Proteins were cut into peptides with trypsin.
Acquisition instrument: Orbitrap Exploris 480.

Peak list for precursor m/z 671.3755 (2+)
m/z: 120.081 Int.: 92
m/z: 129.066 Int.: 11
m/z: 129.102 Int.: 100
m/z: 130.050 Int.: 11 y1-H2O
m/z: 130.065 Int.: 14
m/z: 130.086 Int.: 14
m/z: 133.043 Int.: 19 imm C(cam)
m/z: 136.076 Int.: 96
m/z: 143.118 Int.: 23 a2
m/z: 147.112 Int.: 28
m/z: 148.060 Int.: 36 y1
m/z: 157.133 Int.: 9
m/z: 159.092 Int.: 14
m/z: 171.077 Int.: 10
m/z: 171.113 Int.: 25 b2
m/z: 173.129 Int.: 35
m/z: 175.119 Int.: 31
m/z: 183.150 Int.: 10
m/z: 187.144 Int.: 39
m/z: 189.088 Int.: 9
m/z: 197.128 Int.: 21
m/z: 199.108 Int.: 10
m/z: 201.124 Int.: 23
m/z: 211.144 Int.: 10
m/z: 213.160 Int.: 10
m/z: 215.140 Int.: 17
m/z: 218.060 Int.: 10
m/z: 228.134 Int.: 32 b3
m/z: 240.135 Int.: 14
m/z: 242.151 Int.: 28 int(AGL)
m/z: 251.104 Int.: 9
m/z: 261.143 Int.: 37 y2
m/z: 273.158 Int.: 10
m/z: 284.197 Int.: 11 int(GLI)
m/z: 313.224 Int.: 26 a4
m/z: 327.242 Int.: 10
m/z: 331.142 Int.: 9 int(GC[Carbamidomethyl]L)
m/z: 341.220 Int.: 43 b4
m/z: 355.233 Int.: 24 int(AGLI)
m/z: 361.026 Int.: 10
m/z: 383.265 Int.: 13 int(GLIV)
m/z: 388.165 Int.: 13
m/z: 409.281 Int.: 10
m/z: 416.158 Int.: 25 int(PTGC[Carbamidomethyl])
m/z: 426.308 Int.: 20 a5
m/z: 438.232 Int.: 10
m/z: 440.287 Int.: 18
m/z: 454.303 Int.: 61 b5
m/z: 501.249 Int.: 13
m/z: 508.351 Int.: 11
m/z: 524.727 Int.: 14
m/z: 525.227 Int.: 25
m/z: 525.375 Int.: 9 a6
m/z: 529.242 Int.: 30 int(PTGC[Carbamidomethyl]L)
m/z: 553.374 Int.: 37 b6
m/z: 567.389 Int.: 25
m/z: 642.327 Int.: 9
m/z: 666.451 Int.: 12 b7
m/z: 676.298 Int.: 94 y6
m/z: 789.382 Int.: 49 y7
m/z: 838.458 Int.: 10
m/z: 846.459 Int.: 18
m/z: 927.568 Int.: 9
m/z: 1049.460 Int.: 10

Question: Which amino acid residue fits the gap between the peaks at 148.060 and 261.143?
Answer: The gap amounts to 113.083; the matching residue is leucine or isoleucine (L/I) at residue mass 113.084.

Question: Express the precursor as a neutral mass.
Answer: M = (m/z − 1.00728) × 2 = 1340.736 Da.

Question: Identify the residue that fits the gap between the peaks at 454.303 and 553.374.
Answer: The residue mass of valine (V) is 99.068, which matches the gap of 99.071.

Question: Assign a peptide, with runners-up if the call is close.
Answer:
1. VAGLIVLPTGC[Carbamidomethyl]LE, 99%

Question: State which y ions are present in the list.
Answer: y1, y2, y6 and y7.